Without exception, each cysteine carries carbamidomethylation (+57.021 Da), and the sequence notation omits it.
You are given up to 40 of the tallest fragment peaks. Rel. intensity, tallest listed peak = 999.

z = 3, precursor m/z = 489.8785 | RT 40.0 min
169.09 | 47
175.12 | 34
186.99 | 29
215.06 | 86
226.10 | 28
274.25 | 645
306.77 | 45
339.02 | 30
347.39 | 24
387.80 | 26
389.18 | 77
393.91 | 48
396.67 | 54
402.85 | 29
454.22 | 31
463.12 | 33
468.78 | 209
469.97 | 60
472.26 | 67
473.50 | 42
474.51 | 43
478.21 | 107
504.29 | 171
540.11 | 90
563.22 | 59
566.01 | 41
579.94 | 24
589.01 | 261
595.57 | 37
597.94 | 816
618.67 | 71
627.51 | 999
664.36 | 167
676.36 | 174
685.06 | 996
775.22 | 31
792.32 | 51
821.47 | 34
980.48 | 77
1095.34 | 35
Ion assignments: 175.12 is y1; 274.25 is y2; 389.18 is y3; 504.29 is y4; 664.36 is y5; 792.32 is y6; 396.67 is y6++; 563.22 is y9++; 627.51 is y10++; 685.06 is y11++; 215.06 is b2; 472.26 is b4; 676.36 is b6; 402.85 is b7++; 540.11 is b9++; 597.94 is b10++; 387.80 is y6-H2O++; 454.22 is b4-H2O; 589.01 is b10-H2O++
Proposed peptides: {"VDKEGM[Oxidation]QCDDVR": 0.99}
Calculated mass: 1466.6130 Da; Precursor error: +0.5 ppm; Matched intensity: 81%; Bond coverage: 10 of 11; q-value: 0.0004; Protein: Spider silk-constituting element SpiCE-NMa1 (SpiCE-NMa1, A0A8X6WFD3); Organism: Trichonephila clavipes; Neutral mass: 1466.614 Da; Order taken from the database: G5-M6

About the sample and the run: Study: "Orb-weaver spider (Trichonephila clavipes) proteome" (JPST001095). This sample is of Trichonephila clavipes origin. The proteins underwent trypsin digestion. The peptides were measured on LTQ Orbitrap. Low-resolution MS/MS; allow 0.5 m/z on fragment masses.